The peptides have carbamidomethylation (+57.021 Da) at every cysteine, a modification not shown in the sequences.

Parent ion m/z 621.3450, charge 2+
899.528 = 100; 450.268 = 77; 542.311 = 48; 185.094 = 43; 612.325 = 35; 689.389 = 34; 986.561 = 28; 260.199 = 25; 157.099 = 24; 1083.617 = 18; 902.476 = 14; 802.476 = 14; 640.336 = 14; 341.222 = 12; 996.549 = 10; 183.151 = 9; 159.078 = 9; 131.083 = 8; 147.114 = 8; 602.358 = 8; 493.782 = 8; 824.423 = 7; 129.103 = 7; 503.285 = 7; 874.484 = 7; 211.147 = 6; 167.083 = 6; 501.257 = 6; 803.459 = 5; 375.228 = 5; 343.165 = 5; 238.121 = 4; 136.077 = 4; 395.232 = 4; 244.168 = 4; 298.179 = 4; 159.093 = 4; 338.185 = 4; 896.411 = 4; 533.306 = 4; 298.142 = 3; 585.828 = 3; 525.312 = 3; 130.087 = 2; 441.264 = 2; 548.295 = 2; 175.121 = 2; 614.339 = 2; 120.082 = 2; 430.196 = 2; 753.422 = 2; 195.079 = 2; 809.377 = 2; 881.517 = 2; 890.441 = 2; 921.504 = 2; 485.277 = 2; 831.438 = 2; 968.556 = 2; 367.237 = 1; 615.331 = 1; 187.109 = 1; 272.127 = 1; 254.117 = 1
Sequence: ASPSPLSVQDLK
Match confidence: 0.99
Calculated mass: 1240.6663 Da
Share of listed intensity explained: 80%
From protein: SURP and G-patch domain-containing protein 1 (SUGP1, Q8IWZ8)
Residues: 408-419
Precursor neutral mass: 1240.675 Da
Residues whose order the peaks leave open: none
Interpreted peaks:
899.528 = 100 <y8>; 450.268 = 77 <y8++>; 542.311 = 48 <y10++>; 185.094 = 43 <int SP>; 612.325 = 35 <?>; 689.389 = 34 <y6>; 986.561 = 28 <y9>; 260.199 = 25 <y2>; 157.099 = 24 <int SP-CO>; 1083.617 = 18 <y10>; 902.476 = 14 <?>; 802.476 = 14 <y7>; 640.336 = 14 <b7>; 341.222 = 12 <?>; 996.549 = 10 <?>; 183.151 = 9 <int PL-CO>; 159.078 = 9 <b2>; 131.083 = 8 <a2>; 147.114 = 8 <y1>; 602.358 = 8 <y5>; 493.782 = 8 <y9++>; 824.423 = 7 <?>; 129.103 = 7 <y1-H2O>; 503.285 = 7 <y4>; 874.484 = 7 <?>; 211.147 = 6 <int PL>; 167.083 = 6 <int SP-H2O>; 501.257 = 6 <?>; 803.459 = 5 <?>; 375.228 = 5 <y3>; 343.165 = 5 <b4>; 238.121 = 4 <b3-H2O>; 136.077 = 4 <?>; 395.232 = 4 <int PSPL>; 244.168 = 4 <?>; 298.179 = 4 <int SPL>; 159.093 = 4 <?>; 338.185 = 4 <?>; 896.411 = 4 <?>; 533.306 = 4 <y10-H2O++>; 298.142 = 3 <?>; 585.828 = 3 <y11++>; 525.312 = 3 <int PLSVQ>; 130.087 = 2 <y1-NH3>; 441.264 = 2 <y8-H2O++>; 548.295 = 2 <?>; 175.121 = 2 <?>; 614.339 = 2 <?>; 120.082 = 2 <?>; 430.196 = 2 <int SVQD>; 753.422 = 2 <?>; 195.079 = 2 <?>; 809.377 = 2 <?>; 881.517 = 2 <y8-H2O>; 890.441 = 2 <?>; 921.504 = 2 <?>; 485.277 = 2 <y4-H2O>; 831.438 = 2 <?>; 968.556 = 2 <y9-H2O>; 367.237 = 1 <?>; 615.331 = 1 <?>; 187.109 = 1 <int SV>; 272.127 = 1 <int SPS>; 254.117 = 1 <int SPS-H2O>

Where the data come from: The sample was prepared from Homo sapiens. The experiment used HCD for fragmentation.